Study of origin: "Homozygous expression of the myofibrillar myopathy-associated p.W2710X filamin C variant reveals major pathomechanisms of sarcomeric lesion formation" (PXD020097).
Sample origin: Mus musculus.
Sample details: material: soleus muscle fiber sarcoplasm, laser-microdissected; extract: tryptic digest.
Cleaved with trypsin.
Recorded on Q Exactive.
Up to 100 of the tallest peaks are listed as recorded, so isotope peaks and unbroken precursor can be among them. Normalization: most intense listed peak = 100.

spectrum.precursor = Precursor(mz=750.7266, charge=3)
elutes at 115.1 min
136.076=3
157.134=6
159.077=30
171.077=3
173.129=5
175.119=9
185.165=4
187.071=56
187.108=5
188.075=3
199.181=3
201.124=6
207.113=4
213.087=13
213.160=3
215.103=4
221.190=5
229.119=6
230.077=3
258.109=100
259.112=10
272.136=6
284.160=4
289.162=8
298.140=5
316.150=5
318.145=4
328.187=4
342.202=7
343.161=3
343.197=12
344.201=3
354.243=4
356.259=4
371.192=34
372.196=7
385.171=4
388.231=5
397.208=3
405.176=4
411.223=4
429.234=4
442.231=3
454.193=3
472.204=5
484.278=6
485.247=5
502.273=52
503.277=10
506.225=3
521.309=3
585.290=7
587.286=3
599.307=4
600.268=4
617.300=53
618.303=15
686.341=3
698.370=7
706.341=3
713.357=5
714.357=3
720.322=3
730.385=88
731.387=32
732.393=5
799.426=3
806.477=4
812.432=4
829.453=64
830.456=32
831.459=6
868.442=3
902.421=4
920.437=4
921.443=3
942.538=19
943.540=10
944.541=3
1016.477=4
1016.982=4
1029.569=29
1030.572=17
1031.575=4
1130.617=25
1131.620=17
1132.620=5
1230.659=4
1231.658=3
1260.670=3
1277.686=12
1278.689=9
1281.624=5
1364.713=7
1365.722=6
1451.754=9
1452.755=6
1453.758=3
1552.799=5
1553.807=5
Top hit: DAAIIDVTSSFTSLVLDNVNR (firm, 99%)
Mods: none; Formula: C97H160N26O35; Explained intensity: 88%; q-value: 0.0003; Measured neutral mass: 2249.158 Da; Order taken from the database: D1-A2
Peak assignments: 159.077 [a_2] | 173.129 [internal-VT-CO] | 175.119 [y_1] | 185.165 [internal-LV-CO] | 187.071 [b_2] | 187.108 [internal-DV-CO] | 188.075 [b_2 M+1] | 201.124 [internal-VT] | 213.160 [internal-LV] | 215.103 [internal-DV] | 229.119 [internal-ID] | 230.077 [internal-DN] | 258.109 [b_3] | 259.112 [b_3 M+1] | 272.136 [y_2-NH3] | 289.162 [y_2] | 298.140 [internal-DVT-H2O] | 316.150 [internal-DVT] | 328.187 [internal-IDV] | 342.202 [internal-IID] | 343.161 [internal-LDN] | 343.197 [a_4] | 344.201 [a_4 M+1] | 371.192 [b_4] | 372.196 [b_4 M+1] | 388.231 [y_3] | 429.234 [internal-IDVT] | 442.231 [internal-VLDN] | 484.278 [b_5] | 485.247 [y_4-NH3] | 502.273 [y_4] | 503.277 [y_4 M+1] | 599.307 [b_6] | 600.268 [y_5-NH3] | 617.300 [y_5] | 618.303 [y_5 M+1] | 698.370 [b_7] | 713.357 [y_6-NH3] | 714.357 [y_6-NH3 M+1] | 730.385 [y_6] | 731.387 [y_6 M+1] | 732.393 [y_6 M+2] | 799.426 [b_8] | 812.432 [y_7-NH3] | 829.453 [y_7] | 830.456 [y_7 M+1] | 831.459 [y_7 M+2] | 868.442 [b_9-H2O] | 942.538 [y_8] | 943.540 [y_8 M+1] | 944.541 [y_8 M+2] | 1029.569 [y_9] | 1030.572 [y_9 M+1] | 1031.575 [y_9 M+2] | 1130.617 [y_10] | 1131.620 [y_10 M+1] | 1132.620 [y_10 M+2] | 1260.670 [y_11-NH3] | 1277.686 [y_11] | 1278.689 [y_11 M+1] | 1364.713 [y_12] | 1365.722 [y_12 M+1] | 1451.754 [y_13] | 1452.755 [y_13 M+1] | 1453.758 [y_13 M+2] | 1552.799 [y_14] | 1553.807 [y_14 M+1]